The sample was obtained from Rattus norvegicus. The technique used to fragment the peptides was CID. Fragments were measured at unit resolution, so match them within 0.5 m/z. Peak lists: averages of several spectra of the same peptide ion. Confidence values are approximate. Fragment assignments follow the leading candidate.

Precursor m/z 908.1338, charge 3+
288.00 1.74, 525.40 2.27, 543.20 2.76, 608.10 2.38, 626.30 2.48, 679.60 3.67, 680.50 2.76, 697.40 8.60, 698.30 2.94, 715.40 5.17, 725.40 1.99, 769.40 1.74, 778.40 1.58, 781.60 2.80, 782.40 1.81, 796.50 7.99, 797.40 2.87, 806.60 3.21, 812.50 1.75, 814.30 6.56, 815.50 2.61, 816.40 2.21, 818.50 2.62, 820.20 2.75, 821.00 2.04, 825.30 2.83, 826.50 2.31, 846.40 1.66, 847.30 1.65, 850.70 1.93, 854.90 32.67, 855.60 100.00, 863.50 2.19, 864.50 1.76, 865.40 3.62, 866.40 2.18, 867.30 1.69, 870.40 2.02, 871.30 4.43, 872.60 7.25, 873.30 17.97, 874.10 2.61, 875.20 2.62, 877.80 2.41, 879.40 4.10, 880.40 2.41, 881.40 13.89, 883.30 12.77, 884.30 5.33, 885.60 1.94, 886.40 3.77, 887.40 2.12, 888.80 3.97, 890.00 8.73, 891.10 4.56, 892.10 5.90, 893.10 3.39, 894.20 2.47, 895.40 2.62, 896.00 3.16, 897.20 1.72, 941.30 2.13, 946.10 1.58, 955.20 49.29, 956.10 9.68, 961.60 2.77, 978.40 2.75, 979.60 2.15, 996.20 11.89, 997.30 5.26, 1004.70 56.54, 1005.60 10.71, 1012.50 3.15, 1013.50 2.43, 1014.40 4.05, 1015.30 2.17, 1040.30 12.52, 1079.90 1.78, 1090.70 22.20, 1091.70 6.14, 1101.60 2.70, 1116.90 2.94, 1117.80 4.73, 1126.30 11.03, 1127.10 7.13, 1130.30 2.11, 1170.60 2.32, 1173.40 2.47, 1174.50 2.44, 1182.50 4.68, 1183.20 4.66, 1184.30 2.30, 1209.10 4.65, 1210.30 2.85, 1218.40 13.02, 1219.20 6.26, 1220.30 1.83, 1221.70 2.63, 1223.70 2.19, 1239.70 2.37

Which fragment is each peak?
781.60: y7; 1012.50: y9; 1239.70: y11; 854.90: y15²⁺; 955.20: y17²⁺; 1004.70: y18²⁺; 1040.30: y19²⁺; 1090.70: y20²⁺; 1126.30: y21²⁺; 1218.40: y23²⁺; 543.20: b5; 715.40: b7; 814.30: b8; 697.40: b7-H2O; 883.30: b9-H2O or b17-NH3²⁺; 698.30: b7-H2O 13C; 782.40: y7 13C; 1013.50: y9 13C

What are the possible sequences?
TWALATAVSIPEQDNIAC(+57.02)TSPHVLK (confidence 99%)